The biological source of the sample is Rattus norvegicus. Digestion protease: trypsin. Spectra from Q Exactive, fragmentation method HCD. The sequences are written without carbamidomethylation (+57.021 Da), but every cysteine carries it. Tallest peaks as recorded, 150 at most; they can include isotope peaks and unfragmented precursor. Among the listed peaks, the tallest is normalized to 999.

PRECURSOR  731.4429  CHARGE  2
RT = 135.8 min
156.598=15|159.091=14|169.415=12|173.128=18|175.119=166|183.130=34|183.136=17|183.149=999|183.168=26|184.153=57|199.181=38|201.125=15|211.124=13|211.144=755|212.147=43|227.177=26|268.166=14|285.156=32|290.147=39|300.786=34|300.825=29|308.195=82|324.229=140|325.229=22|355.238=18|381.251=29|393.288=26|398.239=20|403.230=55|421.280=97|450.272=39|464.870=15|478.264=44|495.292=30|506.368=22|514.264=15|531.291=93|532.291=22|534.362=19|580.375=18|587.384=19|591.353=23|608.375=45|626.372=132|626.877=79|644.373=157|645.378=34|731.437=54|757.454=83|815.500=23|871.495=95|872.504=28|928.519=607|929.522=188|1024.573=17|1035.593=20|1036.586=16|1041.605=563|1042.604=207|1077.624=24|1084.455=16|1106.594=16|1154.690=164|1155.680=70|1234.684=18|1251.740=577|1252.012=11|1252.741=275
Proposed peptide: PLPLLGNLLQLDR (0.99)
Calculated monoisotopic mass: 1460.8715 Da
Precursor mass error: -0.2 ppm
Bond coverage: 11 of 12
Matched peaks:
  175.12 y(1)
  290.15 y(2)
  403.23 y(3)
  531.29 y(4)
  644.37 y(5)
  757.45 y(6)
  871.50 y(7)
  928.52 y(8)
  1041.61 y(9)
  1154.69 y(10)
  1251.74 y(11)
  626.37 y(11)++
  211.14 b(2)
  308.20 b(3)
  421.28 b(4)
  534.36 b(5)
  514.26 y(4)-NH3
  1024.57 y(9)-NH3
  183.15 a(2)
  393.29 a(4)
  506.37 a(5)
  199.18 int. LL-CO
  227.18 int. LL
  285.16 int. LGN
  324.23 int. LPL
  381.25 int. PLLG
  398.24 int. LLGN
  495.29 int. PLLGN
  608.38 int. PLLGNL
  184.15 a(2) M+1
  212.15 b(2) M+1
  325.23 int. LPL M+1
  532.29 y(4) M+1
  626.88 y(11)++ M+1
  645.38 y(5) M+1
  872.50 y(7) M+1
  929.52 y(8) M+1
  1042.60 y(9) M+1
  1252.74 y(11) M+1